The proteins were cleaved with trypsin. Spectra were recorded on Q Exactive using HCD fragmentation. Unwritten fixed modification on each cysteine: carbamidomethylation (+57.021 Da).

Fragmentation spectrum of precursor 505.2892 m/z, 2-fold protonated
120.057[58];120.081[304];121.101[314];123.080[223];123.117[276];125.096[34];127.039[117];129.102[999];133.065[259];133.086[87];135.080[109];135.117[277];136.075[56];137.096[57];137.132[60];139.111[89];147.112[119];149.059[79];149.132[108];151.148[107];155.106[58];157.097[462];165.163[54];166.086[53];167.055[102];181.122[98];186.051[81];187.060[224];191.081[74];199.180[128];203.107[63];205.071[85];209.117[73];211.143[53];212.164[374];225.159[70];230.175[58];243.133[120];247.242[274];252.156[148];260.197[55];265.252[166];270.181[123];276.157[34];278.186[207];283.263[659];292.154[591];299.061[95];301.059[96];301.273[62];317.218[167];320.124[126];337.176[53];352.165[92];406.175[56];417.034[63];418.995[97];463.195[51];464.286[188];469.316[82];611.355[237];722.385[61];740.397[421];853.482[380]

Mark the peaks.
imm. F at 120.081 | a1 at 129.102 | y1 at 147.112 | b1 at 157.097 | y2 at 260.197 | b2 at 270.181 | y3 at 317.218 | int. FFG at 352.165 | y4 at 464.286 | y5 at 611.355 | y6-H2O at 722.385 | y6 at 740.397 | y7 at 853.482

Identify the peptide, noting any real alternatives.
[+43.0058]-ILEFFGLK - 0.85

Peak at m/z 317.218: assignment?
Identity of m/z 317.218: y3 - the last 3 residues (GLK), charge 1+.

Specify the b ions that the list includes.
b1 and b2.